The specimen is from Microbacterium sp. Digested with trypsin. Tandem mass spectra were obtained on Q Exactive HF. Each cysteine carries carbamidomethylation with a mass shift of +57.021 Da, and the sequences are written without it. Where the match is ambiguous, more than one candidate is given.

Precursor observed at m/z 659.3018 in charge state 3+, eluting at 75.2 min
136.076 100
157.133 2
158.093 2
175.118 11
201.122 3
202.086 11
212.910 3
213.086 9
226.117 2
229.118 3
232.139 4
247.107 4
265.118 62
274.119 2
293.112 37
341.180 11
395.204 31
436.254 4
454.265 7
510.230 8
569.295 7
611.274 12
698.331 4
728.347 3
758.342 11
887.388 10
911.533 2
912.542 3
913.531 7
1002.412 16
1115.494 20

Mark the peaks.
175.118 y1 +R, 232.139 y2 +G, 395.204 y3 +Y, 510.230 y4 +D, 611.274 y5 +T, 758.342 y6 +F, 887.388 y7 +E, 1002.412 y8 +D, 1115.494 y9 +L, 728.347 y12++ +PDK, 293.112 b2 +YE, 158.093 y1-NH3, 247.107 y4-NH3++, 265.118 a2, 201.122 int ID-CO, 213.086 int DP, 229.118 int ID, 341.180 int PDK, 454.265 int PDKL, 698.331 int PDKLDE, 136.076 Y immonium

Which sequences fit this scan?
YEIDPDKLDEFTDYGR
Confidence: 0.99